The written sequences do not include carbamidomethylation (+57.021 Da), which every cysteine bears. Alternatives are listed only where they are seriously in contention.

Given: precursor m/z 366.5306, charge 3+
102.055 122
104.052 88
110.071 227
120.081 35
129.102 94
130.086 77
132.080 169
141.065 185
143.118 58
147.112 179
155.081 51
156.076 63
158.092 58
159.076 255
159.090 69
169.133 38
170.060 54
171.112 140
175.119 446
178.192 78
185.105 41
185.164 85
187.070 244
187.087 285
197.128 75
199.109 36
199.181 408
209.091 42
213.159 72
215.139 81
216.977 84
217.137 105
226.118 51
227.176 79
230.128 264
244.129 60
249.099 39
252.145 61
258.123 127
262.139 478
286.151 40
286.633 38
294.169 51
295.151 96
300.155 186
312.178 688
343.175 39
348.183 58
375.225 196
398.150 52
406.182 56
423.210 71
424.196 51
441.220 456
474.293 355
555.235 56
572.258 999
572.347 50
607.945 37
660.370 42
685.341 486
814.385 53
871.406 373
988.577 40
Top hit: LLGEIMEHR
Confidence: 99%
Mods: none
Molecular formula: C47H80N14O14S
Theoretical neutral mass: 1096.5699 Da
Precursor mass error: +0.1 ppm
Bond coverage: 7 of 8
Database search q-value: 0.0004
Peaks accounted for: 102.06 [imm. E], 104.05 [imm. M], 110.07 [imm. H], 143.12 [int(LG-CO)], 158.09 [y1-NH3], 159.08 [int(GE-CO)], 171.11 [int(LG)], 175.12 [y1], 187.07 [int(GE)], 199.18 [a2], 227.18 [b2], 286.63 [y4++], 295.15 [y2-NH3], 300.16 [int(LGE)], 312.18 [y2], 343.18 [y5++], 398.15 [int(MEH)], 423.21 [y3-H2O], 424.20 [y3-NH3], 441.22 [y3], 555.24 [y4-NH3], 572.26 [y4], 685.34 [y5], 814.39 [y6], 871.41 [y7]

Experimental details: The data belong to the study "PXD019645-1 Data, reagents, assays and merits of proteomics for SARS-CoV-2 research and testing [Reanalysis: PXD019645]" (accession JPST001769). The digesting enzyme was trypsin. Instrument used: Orbitrap Fusion Lumos.